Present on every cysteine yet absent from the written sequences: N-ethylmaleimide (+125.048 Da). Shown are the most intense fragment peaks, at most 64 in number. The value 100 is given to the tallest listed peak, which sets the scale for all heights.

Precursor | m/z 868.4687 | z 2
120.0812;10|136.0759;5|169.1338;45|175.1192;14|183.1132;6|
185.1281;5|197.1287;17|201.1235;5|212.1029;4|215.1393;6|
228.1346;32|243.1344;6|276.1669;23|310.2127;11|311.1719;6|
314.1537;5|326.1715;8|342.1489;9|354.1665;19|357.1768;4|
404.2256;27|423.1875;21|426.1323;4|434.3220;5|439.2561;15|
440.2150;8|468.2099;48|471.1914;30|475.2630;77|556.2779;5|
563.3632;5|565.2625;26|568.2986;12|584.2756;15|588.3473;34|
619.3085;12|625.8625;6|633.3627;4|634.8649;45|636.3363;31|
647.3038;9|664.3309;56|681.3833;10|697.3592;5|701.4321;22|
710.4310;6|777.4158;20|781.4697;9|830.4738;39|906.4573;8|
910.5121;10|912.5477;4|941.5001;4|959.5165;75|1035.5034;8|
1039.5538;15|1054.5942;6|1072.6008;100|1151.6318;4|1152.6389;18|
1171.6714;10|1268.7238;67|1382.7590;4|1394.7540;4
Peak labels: 434.32 [y3 +LR(+10)K(+8)], 563.36 [y4 +E], 710.43 [y5 +F], 781.47 [y6 +A], 910.51 [y7 +E], 1039.55 [y8 +E], 1152.64 [y9 +L], 633.36 [y10(2+) +I], 1394.75 [y11 +E], 342.15 [b2 +CL], 471.19 [b3 +E], 584.28 [b4 +I], 697.36 [b5 +L], 314.15 [a2], 556.28 [a4], 120.08 [immonium F]
Possible sequences:
1) CLEILEEAFELR(+10)K(+8)	probable, 90%
Mods: a heavy SILAC label on R12 and a heavy SILAC label on K13
Molecular formula: C65[13C]12H124N12[15N]6O24S
Monoisotopic mass: 1734.8981 Da
Precursor mass error: +14.2 ppm
Matched intensity: 13%
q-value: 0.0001
From protein: Zinc finger protein piragua (prg, Q9VLK8)
Location: 70-82
Taxon: Drosophila melanogaster
Residues whose order the peaks leave open: C1-L2, L11-K13

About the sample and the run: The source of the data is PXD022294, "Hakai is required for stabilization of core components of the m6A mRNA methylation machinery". The sample was sourced from Drosophila melanogaster. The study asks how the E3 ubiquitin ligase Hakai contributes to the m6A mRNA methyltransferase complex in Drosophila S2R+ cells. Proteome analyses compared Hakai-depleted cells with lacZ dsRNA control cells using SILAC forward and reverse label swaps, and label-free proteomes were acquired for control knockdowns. The sample: strain: S2R+; material: cells; silac mix: Hakai knockdown (heavy) vs lacZ control knockdown (light), forward. Protease used: trypsin. MS instrument: Q Exactive Plus | fragmentation: HCD.